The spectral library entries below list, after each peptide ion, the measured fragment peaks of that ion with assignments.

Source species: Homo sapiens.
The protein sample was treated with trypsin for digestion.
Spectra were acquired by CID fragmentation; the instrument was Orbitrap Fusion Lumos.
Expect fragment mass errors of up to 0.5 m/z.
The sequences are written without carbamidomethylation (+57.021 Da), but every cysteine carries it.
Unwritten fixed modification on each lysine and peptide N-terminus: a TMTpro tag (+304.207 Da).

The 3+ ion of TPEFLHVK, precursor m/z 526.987
344.35 [23] y3^2
364.27 [4]
368.22 [11]
388.29 [3]
400.77 [3] y4^2
406.10 [3] b1
418.15 [3]
427.27 [5]
450.24 [3]
451.23 [85] y1
452.14 [17] y1 13C
474.44 [13] y5^2
477.84 [6]
491.75 [18]
501.46 [11]
503.02 [17]
506.78 [9]
508.80 [36]
512.41 [6]
515.47 [64] b6^2
518.42 [5]
521.16 [24] p-18^3
550.32 [32] y2
551.26 [14] y2 13C
565.05 [100] b7^2
598.30 [12]
617.30 [4]
632.37 [12] b3
675.67 [4]
687.33 [10] y3
688.31 [4] y3 13C
703.07 [3]
711.94 [59]
727.10 [3]
779.30 [8] b4
780.43 [4] b4 13C
845.37 [9]
853.35 [7]
892.35 [19] b5
893.36 [12] b5 13C
Probability correct: 0.99

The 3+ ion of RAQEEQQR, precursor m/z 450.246
246.17 [9]
395.32 [9] b4^2
397.42 [9]
401.21 [38]
410.19 [17]
415.22 [12]
417.09 [9]
418.27 [15]
419.30 [14]
420.24 [39]
424.06 [14]
426.09 [26]
426.95 [100]
429.26 [35]
429.89 [9]
430.90 [36]
432.11 [60]
433.18 [10]
434.06 [16]
434.73 [13]
435.71 [17]
436.70 [10]
438.24 [10]
439.00 [16]
441.23 [55]
444.43 [56] p-18^3
459.49 [19]
523.68 [23]
532.26 [10] b2
552.69 [10]
560.11 [11]
560.83 [11]
573.72 [9]
587.97 [46] b7^2
595.03 [17]
596.19 [98]
596.87 [37]
597.52 [78]
610.00 [18]
610.84 [9]
Probability correct: 0.95